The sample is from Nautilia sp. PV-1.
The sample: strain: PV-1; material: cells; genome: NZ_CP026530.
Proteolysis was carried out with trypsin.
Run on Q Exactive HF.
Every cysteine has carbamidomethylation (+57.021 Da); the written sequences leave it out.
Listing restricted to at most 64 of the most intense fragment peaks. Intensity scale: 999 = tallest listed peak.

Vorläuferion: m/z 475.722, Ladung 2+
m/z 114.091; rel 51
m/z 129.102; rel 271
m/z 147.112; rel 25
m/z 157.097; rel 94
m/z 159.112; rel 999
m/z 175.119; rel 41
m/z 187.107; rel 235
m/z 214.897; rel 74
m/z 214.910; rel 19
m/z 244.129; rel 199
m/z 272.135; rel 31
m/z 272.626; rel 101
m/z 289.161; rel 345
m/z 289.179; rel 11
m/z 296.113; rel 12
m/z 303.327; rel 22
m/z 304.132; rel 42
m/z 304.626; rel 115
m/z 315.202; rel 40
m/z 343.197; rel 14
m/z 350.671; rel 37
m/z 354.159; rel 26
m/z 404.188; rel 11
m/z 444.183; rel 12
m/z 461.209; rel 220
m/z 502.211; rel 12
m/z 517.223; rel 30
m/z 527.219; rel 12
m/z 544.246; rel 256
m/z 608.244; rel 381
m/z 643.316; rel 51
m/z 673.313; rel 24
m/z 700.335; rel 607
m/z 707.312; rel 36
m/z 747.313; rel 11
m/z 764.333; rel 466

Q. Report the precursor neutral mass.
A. By the relation M = (m/z − 1.00728) × 2, M is 949.429 Da.

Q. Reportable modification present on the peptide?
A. Yes, the peptide bears oxidation on M5.

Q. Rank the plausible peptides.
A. SVGVM[+15.9949]GDNR
Confidence: 99%

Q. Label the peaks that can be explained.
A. 175.119 is y1, 289.161 is y2, 404.188 is y3, 461.209 is y4, 608.244 is y5, 304.626 is y5++, 707.312 is y6, 354.159 is y6++, 764.333 is y7, 187.107 is b2, 244.129 is b3, 343.197 is b4, 272.135 is y2-NH3, 444.183 is y4-NH3, 544.246 is y5-CH4SO, 272.626 is y5-CH4SO++, 296.113 is y5-NH3++, 643.316 is y6-CH4SO, 700.335 is y7-CH4SO, 747.313 is y7-NH3, 159.112 is a2, 315.202 is a4, 129.102 is int. VG-CO, 157.097 is int. VG, 304.132 is int. GVM[+15.9949]

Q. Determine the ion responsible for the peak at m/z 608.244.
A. The ion y5 gives the peak at m/z 608.244; it corresponds to the last 5 residues (MGDNR), charge 1+.

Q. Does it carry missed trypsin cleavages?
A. No missed cleavages.

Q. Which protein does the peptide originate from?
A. GMP synthase [glutamine-hydrolyzing] (guaA, B9L9S5, Nautilia profundicola), residues 442 to 450.